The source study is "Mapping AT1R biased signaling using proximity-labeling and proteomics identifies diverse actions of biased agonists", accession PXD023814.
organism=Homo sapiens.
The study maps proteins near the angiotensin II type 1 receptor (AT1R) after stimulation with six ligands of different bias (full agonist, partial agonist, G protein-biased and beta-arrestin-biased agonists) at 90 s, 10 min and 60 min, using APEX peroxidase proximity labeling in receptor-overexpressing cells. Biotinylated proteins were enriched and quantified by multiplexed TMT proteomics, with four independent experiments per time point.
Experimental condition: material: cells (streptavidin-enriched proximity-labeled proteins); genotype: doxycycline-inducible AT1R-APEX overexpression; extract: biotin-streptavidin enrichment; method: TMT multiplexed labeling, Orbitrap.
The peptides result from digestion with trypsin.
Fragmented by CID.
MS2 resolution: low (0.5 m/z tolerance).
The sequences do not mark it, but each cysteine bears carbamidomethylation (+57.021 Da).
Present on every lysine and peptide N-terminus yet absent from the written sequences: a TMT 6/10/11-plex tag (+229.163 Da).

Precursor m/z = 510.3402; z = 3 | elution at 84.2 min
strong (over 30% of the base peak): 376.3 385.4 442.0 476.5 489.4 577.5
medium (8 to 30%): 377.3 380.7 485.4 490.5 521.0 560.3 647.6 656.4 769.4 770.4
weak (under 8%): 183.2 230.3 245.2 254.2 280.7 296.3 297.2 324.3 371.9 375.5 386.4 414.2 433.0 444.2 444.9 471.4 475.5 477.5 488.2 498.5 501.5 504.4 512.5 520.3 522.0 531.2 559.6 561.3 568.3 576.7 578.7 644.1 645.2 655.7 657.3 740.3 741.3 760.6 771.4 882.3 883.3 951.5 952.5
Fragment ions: 376.3 = y1; 489.4 = y2; 560.3 = y3; 647.6 = y4; 324.3 = y4^2; 380.7 = y5^2; 414.2 = b2; 656.4 = b4; 769.4 = b5; 385.4 = b5^2; 442.0 = b6^2; 521.0 = b8^2; 577.5 = b9^2; 471.4 = y2-H2O; 951.5 = b7-H2O; 476.5 = b7-H2O^2; 504.4 = precursor-H2O^3; 377.3 = y1 iso1; 490.5 = y2 iso1; 561.3 = y3 iso1; 657.3 = b4 iso1; 770.4 = b5 iso1
Interpretation: AIEIIISALK (near certain)
Molecular formula: C66[13C]8H131N13[15N]2O18; Theoretical neutral mass: 1528.0006 Da; Precursor mass error: -1.2 ppm; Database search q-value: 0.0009